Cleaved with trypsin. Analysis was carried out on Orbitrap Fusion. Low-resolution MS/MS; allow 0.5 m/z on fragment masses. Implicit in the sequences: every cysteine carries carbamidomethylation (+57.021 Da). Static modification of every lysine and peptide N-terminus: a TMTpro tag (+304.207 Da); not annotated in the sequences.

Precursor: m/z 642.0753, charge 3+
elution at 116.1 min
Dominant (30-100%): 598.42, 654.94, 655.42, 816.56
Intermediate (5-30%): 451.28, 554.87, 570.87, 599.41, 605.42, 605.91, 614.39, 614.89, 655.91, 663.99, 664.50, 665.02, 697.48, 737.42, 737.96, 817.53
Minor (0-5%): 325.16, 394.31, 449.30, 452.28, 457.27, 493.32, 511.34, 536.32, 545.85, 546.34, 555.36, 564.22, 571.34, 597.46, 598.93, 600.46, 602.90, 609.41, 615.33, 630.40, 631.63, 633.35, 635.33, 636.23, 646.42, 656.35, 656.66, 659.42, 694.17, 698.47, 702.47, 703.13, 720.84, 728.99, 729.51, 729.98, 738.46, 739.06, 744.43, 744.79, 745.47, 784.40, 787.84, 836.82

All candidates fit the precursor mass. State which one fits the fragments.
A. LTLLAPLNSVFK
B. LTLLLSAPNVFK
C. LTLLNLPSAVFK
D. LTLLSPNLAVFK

Select A (LTLLAPLNSVFK). b and y ions with a match: 10 for A, 6 for B, 6 for C and 7 for D.

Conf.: 99%
Interpreted peaks: [(451.28, "y1+"), (598.42, "y2+"), (697.48, "y3+"), (784.40, "y4+"), (554.87, "y7++"), (816.56, "b5+"), (663.99, "b10++"), (737.42, "b11++"), (605.42, "b9-H2O++"), (654.94, "b10-H2O++"), (614.39, "b9++ or b3-H2O+"), (452.28, "y1+ 13C"), (698.47, "y3+ 13C"), (817.53, "b5+ 13C")]